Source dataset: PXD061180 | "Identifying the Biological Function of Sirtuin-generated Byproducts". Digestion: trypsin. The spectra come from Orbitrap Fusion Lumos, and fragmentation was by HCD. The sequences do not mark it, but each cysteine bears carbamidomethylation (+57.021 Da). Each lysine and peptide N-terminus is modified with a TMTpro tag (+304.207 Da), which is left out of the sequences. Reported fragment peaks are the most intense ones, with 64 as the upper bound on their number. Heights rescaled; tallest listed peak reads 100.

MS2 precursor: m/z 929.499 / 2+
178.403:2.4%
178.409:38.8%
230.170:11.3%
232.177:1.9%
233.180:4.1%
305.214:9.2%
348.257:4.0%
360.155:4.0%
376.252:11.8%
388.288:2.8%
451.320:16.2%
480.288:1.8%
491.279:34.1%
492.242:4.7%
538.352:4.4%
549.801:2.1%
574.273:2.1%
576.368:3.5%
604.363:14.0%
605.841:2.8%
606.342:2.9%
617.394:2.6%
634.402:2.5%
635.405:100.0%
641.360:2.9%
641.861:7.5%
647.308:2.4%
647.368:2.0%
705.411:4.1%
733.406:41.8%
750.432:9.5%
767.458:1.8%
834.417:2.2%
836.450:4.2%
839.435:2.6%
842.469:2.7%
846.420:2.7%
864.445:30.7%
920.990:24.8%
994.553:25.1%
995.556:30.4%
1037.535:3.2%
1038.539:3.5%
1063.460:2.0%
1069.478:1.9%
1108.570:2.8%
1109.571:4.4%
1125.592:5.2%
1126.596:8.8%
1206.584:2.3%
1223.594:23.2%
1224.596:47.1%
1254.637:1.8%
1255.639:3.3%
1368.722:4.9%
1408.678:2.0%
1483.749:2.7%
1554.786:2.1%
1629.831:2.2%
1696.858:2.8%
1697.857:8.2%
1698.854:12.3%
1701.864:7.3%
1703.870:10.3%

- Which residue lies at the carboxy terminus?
  Lysine, K.

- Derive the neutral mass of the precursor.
  Subtract 1.00728 from the m/z and multiply the result by 2: 1856.983 Da.

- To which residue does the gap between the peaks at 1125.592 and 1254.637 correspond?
  Peak-to-peak difference 129.045; matches glutamate (E), residue mass 129.043.

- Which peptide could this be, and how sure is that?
  1. ADIEMPFDPSK, 0.99

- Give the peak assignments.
  m/z 305.21: intact tag
m/z 348.26: a1
m/z 360.16: internal-PFD
m/z 376.25: b1
m/z 451.32: y1
m/z 491.28: b2
m/z 538.35: y2
m/z 576.37: a3
m/z 604.36: b3
m/z 617.39: y3-H2O
m/z 635.41: y3
m/z 705.41: a4
m/z 733.41: b4
m/z 750.43: y4
m/z 836.45: a5
m/z 864.45: b5
m/z 920.99: precursor-NH3^2
m/z 994.55: y6
m/z 995.56: y6 13C
m/z 1108.57: b7
m/z 1125.59: y7
m/z 1223.59: b8
m/z 1254.64: y8